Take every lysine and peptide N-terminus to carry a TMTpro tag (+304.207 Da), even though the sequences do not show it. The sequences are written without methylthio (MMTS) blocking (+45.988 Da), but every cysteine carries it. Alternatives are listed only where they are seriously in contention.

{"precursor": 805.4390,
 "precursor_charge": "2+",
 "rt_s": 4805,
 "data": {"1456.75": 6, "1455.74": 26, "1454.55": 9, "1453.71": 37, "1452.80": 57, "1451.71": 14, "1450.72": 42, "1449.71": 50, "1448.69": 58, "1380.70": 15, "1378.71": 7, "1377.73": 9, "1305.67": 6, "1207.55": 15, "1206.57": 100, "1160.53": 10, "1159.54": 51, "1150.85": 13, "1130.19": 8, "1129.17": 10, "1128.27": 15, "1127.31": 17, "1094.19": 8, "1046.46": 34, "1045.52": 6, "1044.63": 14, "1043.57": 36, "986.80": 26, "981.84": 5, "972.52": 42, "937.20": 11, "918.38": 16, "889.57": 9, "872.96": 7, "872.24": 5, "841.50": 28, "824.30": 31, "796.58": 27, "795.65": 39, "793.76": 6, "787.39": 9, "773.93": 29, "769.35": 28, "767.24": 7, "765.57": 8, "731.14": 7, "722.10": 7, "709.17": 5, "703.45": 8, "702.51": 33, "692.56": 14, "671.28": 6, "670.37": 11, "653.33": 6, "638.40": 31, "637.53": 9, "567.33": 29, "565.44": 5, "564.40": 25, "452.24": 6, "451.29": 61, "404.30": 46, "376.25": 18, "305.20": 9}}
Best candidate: VYAMCQIK
Estimated probability: 99%
Alternative assignments: none found
Modifications: only the fixed ones | Elemental formula: C59[13C]14H122N12[15N]4O17S3 | Monoisotopic mass: 1608.8687 Da | Mass error: -3.3 ppm | Explained intensity: 45% | Bond coverage: 7 of 7 | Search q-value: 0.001 | Species: Homo sapiens | Neutral mass: 1608.863 Da | Order not fixed by the main ion series: none
Peak annotations:
y7: 1206.57
y1: 451.29
b7: 1159.54
b1: 404.30
y5: 972.52
y6: 1043.57
b6: 1046.46
b3: 638.40
b2: 567.33
y4: 841.50
b4: 769.35
y2: 564.40
a1: 376.25
b5: 918.38
y7 isotope: 1207.55
y6 isotope: 1044.63
y3: 692.56
b7 isotope: 1160.53
y1 isotope: 452.24
y2 isotope: 565.44

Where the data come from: This one is from Homo sapiens. The sample: strain: neuroblastoma cell line expressing inducible ALK-BirA*; material: cells; extract: streptavidin pull-down of biotinylated proteins. Proteolytic enzyme: trypsin. These are CID spectra acquired on Orbitrap Fusion Lumos. Fragment tolerance: 0.5 m/z.